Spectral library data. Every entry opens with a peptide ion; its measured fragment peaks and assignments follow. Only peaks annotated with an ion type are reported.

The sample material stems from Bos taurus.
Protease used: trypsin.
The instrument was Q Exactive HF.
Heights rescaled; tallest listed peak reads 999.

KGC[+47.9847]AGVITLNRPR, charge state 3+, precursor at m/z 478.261
{158.092, 30} "y1-17",
{169.096, 67} "b2-17",
{175.119, 107} "y1",
{186.124, 350} "b2",
{228.136, 49} "LN internal",
{255.145, 93} "y2-17",
{272.171, 77} "y2",
{320.090, 47} "b3-17",
{328.205, 79} "y5(2+)",
{337.117, 151} "b3",
{378.727, 256} "y6(2+)",
{408.154, 75} "b4",
{426.759, 33} "y7-17(2+)",
{435.269, 406} "y7(2+)",
{465.176, 66} "b5",
{484.804, 126} "y8(2+)",
{513.314, 999} "y9(2+)",
{525.291, 50} "y4-17",
{542.319, 46} "y4",
{548.832, 600} "y10(2+)",
{739.420, 89} "y6-17",
{756.449, 32} "y6",
{852.496, 34} "y7-17"
Match probability: 90%